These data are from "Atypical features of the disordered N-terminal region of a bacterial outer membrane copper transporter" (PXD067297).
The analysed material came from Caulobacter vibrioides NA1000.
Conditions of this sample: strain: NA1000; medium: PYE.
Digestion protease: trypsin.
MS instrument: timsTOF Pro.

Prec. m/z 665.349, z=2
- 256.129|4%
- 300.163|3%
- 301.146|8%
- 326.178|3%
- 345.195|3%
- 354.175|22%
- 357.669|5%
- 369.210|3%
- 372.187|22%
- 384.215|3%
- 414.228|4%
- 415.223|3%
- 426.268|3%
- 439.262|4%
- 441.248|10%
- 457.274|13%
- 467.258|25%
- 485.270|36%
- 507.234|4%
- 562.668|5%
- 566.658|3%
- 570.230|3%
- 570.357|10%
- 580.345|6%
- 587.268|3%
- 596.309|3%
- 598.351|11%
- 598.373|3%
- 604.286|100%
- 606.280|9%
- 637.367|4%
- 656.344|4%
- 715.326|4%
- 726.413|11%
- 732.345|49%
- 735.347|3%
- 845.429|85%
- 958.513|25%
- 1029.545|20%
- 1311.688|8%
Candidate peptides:
* AGATAIIQPGGSMR | strong
Elemental formula: C55H96N18O18S
Explained intensity: 84%
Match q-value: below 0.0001
From protein: Bifunctional purine biosynthesis protein PurH (purH, Q9ABY4)
Location: 491-504
Observed mass: 1328.683 Da
Ion assignments: 301.146: b4, 354.175: b5-H2O, 357.669: y7-H2O 2+, 372.187: b5, 426.268: internal-AIIQ, 457.274: a6, 467.258: b6-H2O, 485.270: b6, 507.234: y5, 570.357: a7, 580.345: b7-H2O, 598.351: b7, 604.286: y6, 656.344: prec-H2O 2+, 726.413: b8, 732.345: y7, 845.429: y8, 958.513: y9, 1029.545: y10